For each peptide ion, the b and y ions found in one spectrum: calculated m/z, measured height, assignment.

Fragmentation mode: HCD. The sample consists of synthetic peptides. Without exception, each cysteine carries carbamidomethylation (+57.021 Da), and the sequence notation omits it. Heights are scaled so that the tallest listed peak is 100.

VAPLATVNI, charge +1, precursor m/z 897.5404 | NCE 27
171.1128	1	b2
246.1448	20	y2
268.1656	13	b3
345.2133	4	y3
381.2496	24	b4
446.2609	8	y4
452.2867	43	b5
517.2980	11	y5
553.3344	52	b6
630.3821	1	y6
652.4028	34	b7
727.4349	100	y7
766.4457	12	b8
798.4720	4	y8

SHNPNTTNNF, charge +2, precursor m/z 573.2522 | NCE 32
166.0863	40	y1
225.0982	100	b2
280.1292	24	y2
326.1459	12	b6^2+
339.1411	87	b3
550.2368	38	b5
651.2845	29	b6
752.3322	21	b7
866.3751	28	b8
980.4180	15	b9

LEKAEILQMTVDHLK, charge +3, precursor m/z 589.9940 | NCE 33
147.1128	19	y1
243.1339	30	b2
260.1969	16	y2
342.7000	7	b6^2+
356.7030	11	y6^2+
371.2289	7	b3
397.2558	41	y3
399.2420	8	b7^2+
422.2233	8	y7^2+
442.2660	31	b4
463.2713	7	b8^2+
512.2827	35	y4
528.7916	1	b9^2+
542.7946	3	y9^2+
571.3086	41	b5
579.3154	3	b10^2+
611.3511	39	y5
663.8579	1	y11^2+
684.3926	99	b6
699.3765	6	y12^2+
712.3988	100	y6
763.4240	15	y13^2+
797.4767	35	b7
827.9453	4	y14^2+
843.4393	86	y7
925.5353	19	b8
971.4979	24	y8
1056.5758	3	b9
1084.5819	7	y9
1197.6660	2	y10

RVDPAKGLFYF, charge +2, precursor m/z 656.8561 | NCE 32
166.0863	11	y1
256.1768	5	b2
329.1496	37	y2
362.7086	6	b7^2+
371.2037	100	b3
419.2507	10	b8^2+
468.2565	2	b4
476.2180	5	y3
492.7849	16	b9^2+
539.2936	27	b5
574.3166	13	b10^2+
667.3886	31	b6
724.4100	11	b7
774.4185	4	y6
837.4941	31	b8
942.5084	19	y8
984.5625	30	b9
1147.6259	2	b10

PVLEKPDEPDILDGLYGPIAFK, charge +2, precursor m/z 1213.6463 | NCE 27
147.1128	3	y1
197.1284	30	b2
294.1812	8	y2
310.2125	27	b3
365.2183	13	y3
439.2551	77	b4
567.3501	100	b5
575.3552	16	y5
632.3766	34	y6
664.4028	3	b6
759.8879	3	b14^2+
779.4298	25	b7
795.4399	20	y7
908.4724	41	b8
930.4749	7	y17^2+
965.5455	49	y9
994.5224	26	y18^2+
1031.5408	3	b19^2+
1059.0437	13	y19^2+
1080.5724	10	y10
1115.5857	14	y20^2+
1120.5521	9	b10
1193.6565	14	y11
1233.6361	8	b11
1306.7406	12	y12
1346.7202	4	b12
1461.7472	24	b13
1518.8203	34	y14
1631.8527	5	b15
1647.8628	12	y15
1794.9160	5	b16
1859.9425	43	y17

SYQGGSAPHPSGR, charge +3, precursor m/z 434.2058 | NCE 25
175.1190	1	y1
208.6162	1	y4^2+
232.1404	1	y2
251.1026	20	b2
277.1457	2	y5^2+
319.1725	2	y3
325.6721	19	y6^2+
361.1906	7	y7^2+
379.1612	5	b3
404.7067	3	y8^2+
416.2252	28	y4
433.2174	13	y9^2+
436.1827	1	b4
461.7281	100	y10^2+
525.7574	49	y11^2+
553.2841	3	y5
607.2891	1	y12^2+
650.3369	18	y6
721.3740	2	y7
808.4060	1	y8
865.4275	1	y9
922.4490	1	y10

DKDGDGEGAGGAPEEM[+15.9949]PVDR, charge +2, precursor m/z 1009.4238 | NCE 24
175.1190	39	y1
244.1292	9	b2
290.1459	18	y2
359.1561	26	b3
486.2671	38	y4
531.2045	88	b5
633.3025	23	y5
717.2686	43	b7
762.3451	11	y6
774.2900	8	b8
830.3494	22	y17^2+
845.3271	26	b9
887.8629	15	y18^2+
902.3486	7	b10
951.9103	83	y19^2+
988.4404	100	y8
1030.4072	83	b12
1059.4775	18	y9
1116.4990	15	y10
1173.5205	45	y11
1244.5576	7	y12
1256.5026	17	b14
1301.5791	47	y13
1385.5452	19	b15
1487.6431	67	y15
1532.5806	22	b16
1659.6915	18	y17
1728.7018	7	b18
1774.7185	13	y18
1843.7286	22	b19

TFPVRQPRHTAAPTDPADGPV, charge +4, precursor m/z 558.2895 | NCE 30
215.1390	47	y2
249.1234	7	b2
272.1605	12	y3
387.1874	3	y4
407.5598	2	b10^3+
431.2388	2	b11^3+
454.9178	5	b12^3+
487.2687	1	b13^3+
520.9513	1	b14^3+
555.2773	7	y6
559.2936	36	b15^3+
591.6445	6	b16^3+
610.8360	2	b10^2+
615.3236	3	b17^3+
646.3546	12	b11^2+
653.6659	5	b18^3+
661.3449	2	y19^3+
672.6730	10	b19^3+
681.8731	65	b12^2+
730.3995	1	b13^2+
780.9233	10	b14^2+
838.4368	100	b15^2+
922.4818	2	b17^2+

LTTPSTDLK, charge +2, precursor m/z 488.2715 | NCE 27
147.1128	4	y1
215.1390	31	b2
260.1969	35	y2
282.1554	1	y5^2+
316.1867	1	b3
330.6818	23	y6^2+
375.2238	2	y3
381.2056	31	y7^2+
431.7295	1	y8^2+
476.2715	3	y4
563.3035	10	y5
660.3563	100	y6
716.3461	1	b7
761.4039	75	y7
829.4302	1	b8
862.4517	23	y8